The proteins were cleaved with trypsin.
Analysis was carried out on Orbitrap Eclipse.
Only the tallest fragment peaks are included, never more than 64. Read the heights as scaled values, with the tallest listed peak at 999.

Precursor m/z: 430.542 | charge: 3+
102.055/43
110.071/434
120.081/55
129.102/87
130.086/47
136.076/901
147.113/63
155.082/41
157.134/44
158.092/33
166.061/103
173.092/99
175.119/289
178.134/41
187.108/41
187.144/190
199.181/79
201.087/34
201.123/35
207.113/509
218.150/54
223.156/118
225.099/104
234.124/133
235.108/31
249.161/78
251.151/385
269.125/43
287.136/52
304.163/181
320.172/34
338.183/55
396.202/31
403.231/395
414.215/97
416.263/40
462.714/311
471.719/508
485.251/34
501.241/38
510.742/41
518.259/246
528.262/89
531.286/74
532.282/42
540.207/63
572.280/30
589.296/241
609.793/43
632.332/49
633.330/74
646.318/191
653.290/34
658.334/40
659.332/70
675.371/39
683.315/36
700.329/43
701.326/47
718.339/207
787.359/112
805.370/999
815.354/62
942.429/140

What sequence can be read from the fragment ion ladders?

From precursor m/z 430.542 and charge 3+, the neutral mass comes to 1288.604 Da.

y series | from C-terminus | start H2O + H+ (19.018):
y1 175.119: +156.101 = R
y2 304.163: +129.044 = E
y3 403.231: +99.068 = V
y4 518.259: +115.028 = D
y5 589.296: +71.037 = A
y6 718.339: +129.043 = E
y7 805.370: +87.031 = S
y8 942.429: +137.059 = H
Spacing between the final y ion and MH+: 347.18 = a stretch of undetermined residues

b ions read from the N-terminal end; the starting point is a proton (1.007):
b2 235.108: +234.101 = a gap that fits A + Y, or F + S, or H + P (order open)
b4 485.251: +250.143 = a gap that fits H + L/I (order open)
b5 572.280: +87.029 = S
b6 701.326: +129.046 = E

Between the cleavages of b 235.108 and y 942.429, by the precursor mass: 113.08 = L/I

Result: [234.101]LHSEADVER, incomplete where a mass is shown. L is written for L/I.

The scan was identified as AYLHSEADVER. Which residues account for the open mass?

- AY: calculated 234.100, observed 234.101
Calculated mass 1288.605 Da; observed 1288.604 Da.

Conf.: secure
Peak annotations: 102.055 -> imm E, 110.071 -> imm H, 136.076 -> imm Y, 158.092 -> y1-NH3, 173.092 -> int EA-CO, 175.119 -> y1, 201.087 -> int EA, 207.113 -> a2, 223.156 -> int LH-CO, 225.099 -> int HS, 234.124 -> b4-H2O++, 235.108 -> b2, 251.151 -> int LH, 287.136 -> y2-NH3, 304.163 -> y2, 320.172 -> int LHS-H2O, 338.183 -> int LHS, 403.231 -> y3, 414.215 -> int YLH, 462.714 -> y8-H2O++, 471.719 -> y8++, 485.251 -> b4, 518.259 -> y4, 528.262 -> y9++, 572.280 -> b5, 589.296 -> y5, 609.793 -> y10++, 683.315 -> b6-H2O, 700.329 -> y6-H2O, 701.326 -> b6, 718.339 -> y6, 787.359 -> y7-H2O, 805.370 -> y7, 942.429 -> y8